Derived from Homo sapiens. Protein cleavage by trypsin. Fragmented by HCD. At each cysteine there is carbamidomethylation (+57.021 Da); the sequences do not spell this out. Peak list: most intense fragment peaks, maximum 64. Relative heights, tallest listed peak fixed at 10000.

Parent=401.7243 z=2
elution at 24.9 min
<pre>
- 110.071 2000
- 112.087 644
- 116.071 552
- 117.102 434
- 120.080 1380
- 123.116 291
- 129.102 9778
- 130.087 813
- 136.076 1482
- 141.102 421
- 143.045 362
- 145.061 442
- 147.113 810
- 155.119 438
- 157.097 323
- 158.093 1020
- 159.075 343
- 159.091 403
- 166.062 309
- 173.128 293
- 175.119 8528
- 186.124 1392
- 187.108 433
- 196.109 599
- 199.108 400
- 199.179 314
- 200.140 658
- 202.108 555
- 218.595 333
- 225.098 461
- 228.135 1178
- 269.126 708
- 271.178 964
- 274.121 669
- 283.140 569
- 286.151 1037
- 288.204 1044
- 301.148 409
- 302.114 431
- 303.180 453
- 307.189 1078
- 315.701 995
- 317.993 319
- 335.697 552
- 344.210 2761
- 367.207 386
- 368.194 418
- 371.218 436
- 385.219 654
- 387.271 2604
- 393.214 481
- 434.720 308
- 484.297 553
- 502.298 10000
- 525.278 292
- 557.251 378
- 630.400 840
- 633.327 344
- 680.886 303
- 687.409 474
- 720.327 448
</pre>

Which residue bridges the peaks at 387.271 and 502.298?
Subtraction gives 115.027, which matches the residue mass of aspartate (D) (115.027).

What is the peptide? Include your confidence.
DGKDVLR
Estimated confidence: 0.99
Close rivals: none

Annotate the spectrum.
| m/z | ion |
|---|---|
| 175.119 | y1 |
| 288.204 | y2 |
| 387.271 | y3 |
| 502.298 | y4 |
| 630.400 | y5 |
| 315.701 | y5++ |
| 687.409 | y6 |
| 344.210 | y6++ |
| 301.148 | b3 |
| 158.093 | y1-NH3 |
| 271.178 | y2-NH3 |
| 307.189 | y5-NH3++ |
| 335.697 | y6-NH3++ |
| 283.140 | b3-H2O |
| 145.061 | a2 |
| 393.214 | p-NH3++ |
| 186.124 | int. GK |
| 112.087 | imm. R-NH3 |

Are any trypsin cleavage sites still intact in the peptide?
The missed-cleavage count is 1, with no cut after K3.

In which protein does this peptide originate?
Collagen alpha-1(XVIII) chain (COL18A1, P39060), residues 1675 to 1681.

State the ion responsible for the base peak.
m/z 502.298 represents y4, namely the last 4 residues (DVLR), charge 1+.

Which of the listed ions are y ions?
y1, y2, y3, y4, y5 and y6.